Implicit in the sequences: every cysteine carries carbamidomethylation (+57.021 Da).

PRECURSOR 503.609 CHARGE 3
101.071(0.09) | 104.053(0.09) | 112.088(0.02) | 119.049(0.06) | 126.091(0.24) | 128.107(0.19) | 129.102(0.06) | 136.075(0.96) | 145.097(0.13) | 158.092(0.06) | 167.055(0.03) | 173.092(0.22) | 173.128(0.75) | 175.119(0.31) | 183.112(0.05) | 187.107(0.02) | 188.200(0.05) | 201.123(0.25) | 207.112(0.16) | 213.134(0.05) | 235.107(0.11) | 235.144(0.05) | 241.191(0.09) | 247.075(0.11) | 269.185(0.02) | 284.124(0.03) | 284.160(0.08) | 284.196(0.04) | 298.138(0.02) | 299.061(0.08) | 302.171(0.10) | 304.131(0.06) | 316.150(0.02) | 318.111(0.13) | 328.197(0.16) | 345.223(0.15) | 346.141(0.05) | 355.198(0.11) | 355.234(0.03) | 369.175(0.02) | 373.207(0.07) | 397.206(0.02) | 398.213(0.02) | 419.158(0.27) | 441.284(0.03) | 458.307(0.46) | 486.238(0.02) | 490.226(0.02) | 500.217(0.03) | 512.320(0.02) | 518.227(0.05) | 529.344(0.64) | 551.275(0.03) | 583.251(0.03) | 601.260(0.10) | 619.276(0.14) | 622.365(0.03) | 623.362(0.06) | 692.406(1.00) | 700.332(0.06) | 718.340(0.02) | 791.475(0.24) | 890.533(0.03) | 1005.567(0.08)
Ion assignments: imm. M at 104.053; imm. R-NH3 at 112.088; imm. K(ac)-NH3 at 126.091; imm. Y at 136.075; internal-TA-CO at 145.097; y1-NH3 at 158.092; internal-TA at 173.092; a2 at 173.128; y1 at 175.119; b2-H2O at 183.112; b2 at 201.123; internal-YA-CO at 207.112; internal-YA at 235.107; internal-MD at 247.075; b3-H2O at 284.160; internal-LK(+42.01) at 284.196; b3 at 302.171; internal-TAM at 304.131; internal-AMD at 318.111; y2-NH3 at 328.197; y2 at 345.223; internal-MDV at 346.141; b4-H2O at 355.198; internal-ALK(+42.01) at 355.234; b4 at 373.207; internal-TAMD at 419.158; y3-NH3 at 441.284; y3 at 458.307; b5-H2O at 486.238; y4-NH3 at 512.320; y4 at 529.344; b6-H2O at 601.260; b6 at 619.276; y5 at 692.406; b7-H2O at 700.332; b7 at 718.340; y6 at 791.475; y8 at 1005.567
Best match: TVTAMDVVYALK(+42.01)R
Confidence in the match: high
Modifications: acetylation on K12 | Formula: C67H113N17O20S | Monoisotopic mass: 1507.8069 Da | Intensity explained: 86% | Cleavages seen: 11 of 12 | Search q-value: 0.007 | Taxon: Homo sapiens | Measured neutral mass: 1507.805 Da | Residues whose order the peaks leave open: T1-V2

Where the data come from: Biological source: Homo sapiens. Conditions of this sample: strain: HEK293T; material: nuclear extract pull-down; extract: mononucleosome pull-down, in-gel digest; bait: H2AK119ub1 mononucleosome and unmodified H2A mononucleosome mixed. Protein cleavage by trypsin. The fragmentation method was HCD, and the measurements were made on Q Exactive.